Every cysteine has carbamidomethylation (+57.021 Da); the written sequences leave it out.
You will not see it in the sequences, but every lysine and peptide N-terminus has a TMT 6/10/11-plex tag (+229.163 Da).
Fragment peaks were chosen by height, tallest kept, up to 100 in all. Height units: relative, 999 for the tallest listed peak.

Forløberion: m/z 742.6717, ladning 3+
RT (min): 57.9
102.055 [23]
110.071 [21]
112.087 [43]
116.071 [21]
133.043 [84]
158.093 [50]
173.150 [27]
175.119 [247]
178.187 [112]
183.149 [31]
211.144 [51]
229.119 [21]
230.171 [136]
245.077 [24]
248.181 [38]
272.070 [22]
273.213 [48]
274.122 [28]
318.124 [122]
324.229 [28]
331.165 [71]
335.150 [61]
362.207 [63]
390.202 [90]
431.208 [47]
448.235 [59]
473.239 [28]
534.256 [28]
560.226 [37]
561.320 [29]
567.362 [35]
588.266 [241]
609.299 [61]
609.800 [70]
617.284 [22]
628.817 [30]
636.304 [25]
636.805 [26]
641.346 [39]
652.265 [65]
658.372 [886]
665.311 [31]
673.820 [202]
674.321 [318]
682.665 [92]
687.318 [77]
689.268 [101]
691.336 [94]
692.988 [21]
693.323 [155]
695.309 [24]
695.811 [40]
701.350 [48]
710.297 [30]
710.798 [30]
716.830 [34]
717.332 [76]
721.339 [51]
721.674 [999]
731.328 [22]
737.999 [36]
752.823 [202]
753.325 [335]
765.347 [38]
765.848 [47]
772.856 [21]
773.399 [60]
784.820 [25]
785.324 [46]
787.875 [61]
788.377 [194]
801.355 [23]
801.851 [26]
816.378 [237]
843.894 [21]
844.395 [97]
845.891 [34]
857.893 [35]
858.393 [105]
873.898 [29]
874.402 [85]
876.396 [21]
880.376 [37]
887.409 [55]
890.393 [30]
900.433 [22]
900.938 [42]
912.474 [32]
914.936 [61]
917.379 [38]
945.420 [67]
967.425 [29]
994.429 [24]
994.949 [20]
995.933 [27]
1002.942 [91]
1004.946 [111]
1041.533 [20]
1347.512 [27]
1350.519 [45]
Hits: {"CM(ox)DIDECQRDPLLCR": 0.99}
Mods: oxidation on M2; Chemical formula: C85[13C]4H149N26[15N]O31S4; Error: +1.5 ppm; Matched intensity: 46%; Cleavages seen: 11 of 14; Protein's organism: Homo sapiens
Fragment annotation:
ion	m/z
immonium E	102.06
immonium R-NH3	112.09
immonium C(cam)	133.04
y(1)-NH3	158.09
y(1)	175.12
cleaved tag	230.17
y(2)-NH3	318.12
internal PLL	324.23
y(2)	335.15
a(1)	362.21
b(1)	390.20
y(3)-NH3	431.21
y(3)	448.24
b(2)-CH4SO	473.24
internal CQRD	560.23
y(4)	561.32
b(3)-CH4SO	588.27
y(9)++	609.30
y(9)++ isotope	609.80
y(5)-NH3	641.35
b(3)	652.27
y(5)	658.37
y(10)-NH3++	665.31
y(10)++	673.82
y(10)++ isotope	674.32
b(4)-CH4SO	701.35
precursor-CH4SO+++	721.34
y(11)++	731.33
b(4)	765.35
y(6)	773.40
b(10)++	784.82
b(10)++ isotope	785.32
y(12)++	787.88
b(5)-CH4SO	816.38
b(5)	880.38
y(7)-NH3	912.47
b(6)-CH4SO	945.42

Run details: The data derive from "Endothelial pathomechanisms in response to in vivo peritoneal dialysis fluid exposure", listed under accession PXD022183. Sample species: Homo sapiens. Protein cleavage by trypsin. The instrument in this experiment was Q Exactive; ions were fragmented by HCD.